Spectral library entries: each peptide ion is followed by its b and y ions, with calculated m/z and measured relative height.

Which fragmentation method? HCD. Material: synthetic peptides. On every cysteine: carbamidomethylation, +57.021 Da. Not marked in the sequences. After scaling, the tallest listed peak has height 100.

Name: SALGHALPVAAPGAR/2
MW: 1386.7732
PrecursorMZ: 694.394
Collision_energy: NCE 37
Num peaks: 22
159.0764 3 b2
175.1190 7 y1
246.1561 1 y2
272.1605 1 b3
329.1819 1 b4
400.2303 10 y4
466.2408 13 b5
471.2674 5 y5
530.3065 2 y11++
537.2780 28 b6
542.3045 6 y6
543.3087 1 b12++
615.3593 1 y13++
641.3729 3 y7
650.3621 9 b7
738.4257 100 y8
851.5098 34 y9
922.5469 38 y10
988.5574 1 b11
1059.6058 4 y11
1116.6272 8 y12
1229.7113 1 y13

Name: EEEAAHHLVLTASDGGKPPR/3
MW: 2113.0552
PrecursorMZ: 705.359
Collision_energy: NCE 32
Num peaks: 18
259.0925 29 b2
306.1848 40 y6++
369.2245 44 y3
407.2143 31 y8++
442.7329 21 y9++
459.2092 39 b8++
508.7434 46 b9++
565.2855 27 b10++
611.3624 49 y6
615.8093 20 b11++
726.3893 79 y7
804.3271 19 b7
813.4213 100 y8
884.4584 40 y9
917.4112 31 b8
985.5061 36 y10
1016.4796 40 b9
1098.5902 31 y11

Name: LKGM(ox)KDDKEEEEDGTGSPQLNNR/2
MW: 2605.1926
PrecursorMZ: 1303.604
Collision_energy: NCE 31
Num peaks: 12
175.1190 19 y1
289.1619 12 y2
403.2048 12 y3
516.2889 10 y4
741.4002 69 y6
804.3920 15 b7
828.4323 13 y7
885.4537 23 y8
1043.5228 100 y10
1158.5498 22 y11
1159.5262 15 b21++
1287.5924 21 y12

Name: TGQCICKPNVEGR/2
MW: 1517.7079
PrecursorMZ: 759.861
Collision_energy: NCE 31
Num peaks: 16
175.1190 22 y1
232.1404 20 y2
287.1350 20 b3
361.1830 9 y3
447.1656 30 b4
560.2497 12 b5
616.7974 27 y10++
671.3471 100 y6
672.8054 10 b12++
680.8267 10 y11++
709.3374 24 y12++
799.4421 27 y7
959.4727 76 y8
1072.5568 24 y9
1232.5874 18 y10
1287.5820 10 b11

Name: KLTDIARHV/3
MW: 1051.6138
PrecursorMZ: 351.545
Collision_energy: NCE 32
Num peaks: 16
118.0863 20 y1
241.6453 4 y4++
242.1863 3 b2
255.1452 21 y2
298.1874 20 y5++
355.7008 10 y6++
399.7452 4 b7++
406.2247 25 y7++
411.2463 15 y3
458.2609 14 b4
462.7667 12 y8++
468.2747 4 b8++
482.2834 100 y4
595.3674 47 y5
710.3944 57 y6
811.4421 39 y7

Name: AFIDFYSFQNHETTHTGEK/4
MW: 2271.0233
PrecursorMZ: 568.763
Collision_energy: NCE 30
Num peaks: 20
147.1128 19 y1
219.1128 51 b2
333.1768 5 y3
434.2245 10 y4
505.8989 5 y13+++
560.2534 12 y14+++
571.2834 4 y5
577.2653 5 y10++
641.2946 3 y11++
672.3311 5 y6
714.8287 26 y12++
750.3331 5 b12++
758.3448 100 y13++
773.3788 5 y7
839.8764 75 y14++
902.4214 5 y8
913.4106 21 y15++
970.9241 29 y16++
1039.4803 5 y9
1153.5232 10 y10

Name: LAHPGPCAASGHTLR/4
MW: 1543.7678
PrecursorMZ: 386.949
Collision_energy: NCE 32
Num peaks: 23
175.1190 76 y1
185.1284 10 b2
263.6584 30 y4++
288.2030 21 y2
292.1692 26 y5++
322.1874 88 b3
335.6852 84 y6++
357.1784 16 y10+++
371.2037 60 y7++
389.2507 60 y3
406.7223 39 y8++
408.5365 23 y12+++
476.2616 81 b5
486.7376 17 y9++
526.3096 25 y4
535.2640 57 y10++
563.7747 37 y11++
583.3311 35 y5
612.3011 89 y12++
670.3631 100 y6
741.4002 46 y7
812.4373 44 y8
972.4680 21 y9

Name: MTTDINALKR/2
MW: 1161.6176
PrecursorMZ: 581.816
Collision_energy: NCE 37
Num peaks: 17
175.1190 82 y1
233.0954 33 b2
301.1927 4 y5++
303.2139 11 y2
334.1431 1 b3
357.7347 15 y6++
415.2481 6 y7++
416.2980 14 y3
449.1701 12 b4
465.7720 17 y8++
487.3351 29 y4
516.2958 12 y9++
601.3780 84 y5
714.4621 72 y6
829.4890 62 y7
930.5367 100 y8
1031.5844 38 y9

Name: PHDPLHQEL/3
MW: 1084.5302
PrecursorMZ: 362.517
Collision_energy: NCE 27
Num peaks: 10
132.1019 63 y1
175.5766 17 b3++
235.1190 94 b2
349.1745 45 b6++
350.1459 58 b3
413.2037 100 b7++
447.1987 9 b4
477.7250 56 b8++
560.2827 46 b5
697.3416 44 b6